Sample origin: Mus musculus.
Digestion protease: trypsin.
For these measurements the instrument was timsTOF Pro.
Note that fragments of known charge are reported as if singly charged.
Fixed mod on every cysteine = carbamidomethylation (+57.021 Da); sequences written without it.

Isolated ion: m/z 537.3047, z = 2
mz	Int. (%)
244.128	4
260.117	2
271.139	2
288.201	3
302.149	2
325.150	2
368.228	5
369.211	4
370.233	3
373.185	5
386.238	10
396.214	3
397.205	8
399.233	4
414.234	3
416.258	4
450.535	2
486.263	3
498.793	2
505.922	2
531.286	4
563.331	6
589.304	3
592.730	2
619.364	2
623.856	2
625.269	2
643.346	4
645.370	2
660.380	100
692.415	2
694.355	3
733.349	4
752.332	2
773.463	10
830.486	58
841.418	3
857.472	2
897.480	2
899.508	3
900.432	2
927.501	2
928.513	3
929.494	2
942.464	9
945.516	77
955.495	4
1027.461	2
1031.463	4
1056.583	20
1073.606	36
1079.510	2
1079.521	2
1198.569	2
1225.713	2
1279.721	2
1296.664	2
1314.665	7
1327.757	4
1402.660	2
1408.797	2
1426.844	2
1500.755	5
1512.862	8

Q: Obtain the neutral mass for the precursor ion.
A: 1072.595 Da. Working: subtract the proton mass 1.00728 from the m/z, then multiply by 2.

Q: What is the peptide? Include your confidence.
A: KN[Deamidated]GIPFQLR
Posterior probability: 99%

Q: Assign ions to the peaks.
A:
ion	m/z
b2	244.13
y2	288.20
internal-PFQ	373.19
a4	386.24
b4-NH3	397.21
y3-NH3	399.23
b4	414.23
y3	416.26
y4	563.33
y5-NH3	643.35
y5	660.38
y6	773.46
y7	830.49
b8	899.51
y8	945.52
precursor	1073.61

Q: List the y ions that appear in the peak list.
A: y2, y3, y4, y5, y6, y7 and y8.

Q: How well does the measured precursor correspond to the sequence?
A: The computed m/z is 537.3087; the error is therefore -7.5 ppm.

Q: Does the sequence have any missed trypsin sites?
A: 1, after K1.